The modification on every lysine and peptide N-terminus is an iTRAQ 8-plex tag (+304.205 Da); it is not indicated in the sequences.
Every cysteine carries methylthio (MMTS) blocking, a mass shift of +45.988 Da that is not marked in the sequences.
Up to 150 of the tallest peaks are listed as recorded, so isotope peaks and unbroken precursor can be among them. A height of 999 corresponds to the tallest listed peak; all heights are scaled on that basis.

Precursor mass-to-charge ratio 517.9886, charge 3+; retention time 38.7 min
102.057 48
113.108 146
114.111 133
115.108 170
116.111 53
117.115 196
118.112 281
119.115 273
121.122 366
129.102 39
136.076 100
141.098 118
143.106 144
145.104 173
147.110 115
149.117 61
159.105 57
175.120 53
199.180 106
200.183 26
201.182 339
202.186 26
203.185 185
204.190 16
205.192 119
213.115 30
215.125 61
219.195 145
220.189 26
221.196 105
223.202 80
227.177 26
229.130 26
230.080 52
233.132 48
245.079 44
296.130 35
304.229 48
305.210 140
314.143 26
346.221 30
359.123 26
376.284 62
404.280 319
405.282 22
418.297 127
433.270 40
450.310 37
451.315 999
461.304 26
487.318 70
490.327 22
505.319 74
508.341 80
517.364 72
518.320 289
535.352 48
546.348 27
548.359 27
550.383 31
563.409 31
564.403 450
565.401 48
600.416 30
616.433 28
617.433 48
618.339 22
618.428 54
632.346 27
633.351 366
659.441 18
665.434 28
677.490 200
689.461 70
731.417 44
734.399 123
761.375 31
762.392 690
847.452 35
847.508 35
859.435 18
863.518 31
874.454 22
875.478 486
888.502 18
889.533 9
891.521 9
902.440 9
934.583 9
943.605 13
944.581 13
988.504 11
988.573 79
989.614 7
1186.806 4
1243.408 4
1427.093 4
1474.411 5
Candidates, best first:
  VNDEIIIK | confident, 98%
PTMs: only the fixed ones | Chemical formula: C56[13C]14H122N16[15N]2O20 | Monoisotopic mass: 1550.9493 Da | Mass error: -3.4 ppm | Protein match: Plastin-1 (PLS1, Q14651) | Location: 517-524 | Species: Homo sapiens | Order not shown by the fragments: N2-D3
Peak labels: 113.11: reporter ion | 114.11: reporter ion | 115.11: reporter ion | 116.11: reporter ion | 117.12: reporter ion | 118.11: reporter ion | 119.12: reporter ion | 121.12: reporter ion | 199.18: int. II-CO | 200.18: int. II-CO M+1 | 227.18: int. II | 245.08: int. DE | 359.12: int. NDE | 376.28: a1 | 404.28: b1 | 405.28: b1 M+1 | 451.32: y1 | 490.33: a2 | 564.40: y2 | 565.40: y2 M+1 | 633.35: b3 | 677.49: y3 | 734.40: a4 | 762.39: b4 | 875.48: b5 | 988.57: b6

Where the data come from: This sample is of Homo sapiens origin. Digestion of the proteins employed trypsin. Measurements were performed with TripleTOF 5600 as the instrument.